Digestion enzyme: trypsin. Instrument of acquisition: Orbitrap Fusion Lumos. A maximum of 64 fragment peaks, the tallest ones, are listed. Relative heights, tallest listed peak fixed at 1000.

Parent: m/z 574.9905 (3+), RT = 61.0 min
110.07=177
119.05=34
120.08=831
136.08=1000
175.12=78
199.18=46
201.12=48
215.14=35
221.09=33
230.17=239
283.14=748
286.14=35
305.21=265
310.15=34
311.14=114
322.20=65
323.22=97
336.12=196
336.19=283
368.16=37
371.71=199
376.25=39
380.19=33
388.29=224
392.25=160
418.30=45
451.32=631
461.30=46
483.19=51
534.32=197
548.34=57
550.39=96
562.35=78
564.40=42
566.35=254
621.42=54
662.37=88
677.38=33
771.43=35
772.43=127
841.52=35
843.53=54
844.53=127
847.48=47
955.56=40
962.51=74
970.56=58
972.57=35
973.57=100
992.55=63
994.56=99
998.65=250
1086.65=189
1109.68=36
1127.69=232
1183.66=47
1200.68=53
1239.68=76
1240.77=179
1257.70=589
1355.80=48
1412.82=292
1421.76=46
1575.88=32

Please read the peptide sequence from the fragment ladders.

Charge 3+ and m/z 574.9905 put the neutral mass of the precursor at 1721.950 Da.

Here is the y series, read from the C-terminus and starting from water plus a proton (19.018):
y1 451.32: +432.30 = K(+304.21)
y2 566.35: +115.03 = D
y3 998.65: +432.30 = K(+304.21)
y4 1127.69: +129.04 = E
y5 1240.77: +113.08 = L/I
y6 1355.80: +115.03 = D
y7 1412.82: +57.02 = G
y8 1575.88: +163.06 = Y
What is left from the last y ion to MH+: 147.08 = F

From the N-terminus, the b series, with one proton (1.007) as its origin:
b2 311.14: +310.13 = a mass that would fit F + Y
b3 368.16: +57.02 = G
b4 483.19: +115.03 = D

The spectrum is assigned to FYGDLEK(tmtpro)DK(tmtpro), calculated mass 1721.949 Da. Caveat: nothing in these steps tells L from I.

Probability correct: 99%
Ions assigned: imm F 120.08 | imm Y 136.08 | int YG 221.09 | a2 283.14 | int GDL 286.14 | cleaved tag 305.21 | b2 311.14 | int YGD 336.12 | b3 368.16 | y1 451.32 | b4 483.19 | y2-H2O 548.34 | int EK(tmtpro) 562.35 | y2 566.35 | int EK(tmtpro)D 677.38 | y3 998.65 | y4-H2O 1109.68 | y4 1127.69 | y5 1240.77 | y6 1355.80 | y7 1412.82 | y8 1575.88